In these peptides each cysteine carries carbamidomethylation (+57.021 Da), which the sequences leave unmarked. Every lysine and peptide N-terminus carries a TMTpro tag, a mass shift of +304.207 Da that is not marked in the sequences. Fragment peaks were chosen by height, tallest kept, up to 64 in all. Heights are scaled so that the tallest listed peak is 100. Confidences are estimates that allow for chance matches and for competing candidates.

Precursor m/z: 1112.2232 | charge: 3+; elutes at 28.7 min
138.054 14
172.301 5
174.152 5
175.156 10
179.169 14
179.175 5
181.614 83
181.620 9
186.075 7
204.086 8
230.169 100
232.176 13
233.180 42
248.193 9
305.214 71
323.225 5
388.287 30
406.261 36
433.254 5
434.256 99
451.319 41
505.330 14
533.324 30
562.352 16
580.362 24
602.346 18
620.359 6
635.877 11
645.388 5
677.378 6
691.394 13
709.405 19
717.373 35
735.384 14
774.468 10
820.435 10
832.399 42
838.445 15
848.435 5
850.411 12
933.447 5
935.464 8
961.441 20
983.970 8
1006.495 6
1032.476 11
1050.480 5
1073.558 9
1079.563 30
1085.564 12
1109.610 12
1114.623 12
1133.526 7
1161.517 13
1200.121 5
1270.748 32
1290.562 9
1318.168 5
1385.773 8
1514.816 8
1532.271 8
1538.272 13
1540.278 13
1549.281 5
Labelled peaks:
whole tag 305.21
a(1) 406.26
b(1) 434.26
y(1) 451.32
a(2) 505.33
b(2) 533.32
y(2)-H2O 562.35
y(2) 580.36
b(3)-H3PO4 602.35
y(5)++ 635.88
int. KED 677.38
y(3)-H2O 691.39
y(3) 709.41
b(4)-H3PO4 717.37
y(4)-H2O 820.44
b(5)-H3PO4 832.40
y(4) 838.45
b(6)-H3PO4 961.44
b(12)-H3PO4++ 983.97
b(7)-H3PO4 1032.48
precursor-H3PO4+++ 1079.56
b(8)-H3PO4 1161.52
b(13)-H3PO4++ 1200.12
y(5) 1270.75
b(9)-H3PO4 1290.56
y(14)++ 1318.17
y(6) 1385.77
y(7) 1514.82
Leading candidate: EVS(ph)DDEAEEKEDKEEEK
Confidence in the match: 0.99
Lower-ranked matches: none close
Mods: phosphorylation on S3; Monoisotopic mass: 3333.6495 Da; Intensity explained: 55%; Bond coverage: 10 of 16; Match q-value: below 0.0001; Taxon: Homo sapiens; Measured neutral mass: 3333.648 Da

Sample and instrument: Source species: Homo sapiens. Sample details: strain: RPE1; material: cells; tmt mix: wild type and Cdh1 mutant, barasertib and untreated. Proteolysis: trypsin. Run on Orbitrap Eclipse, fragmented with HCD.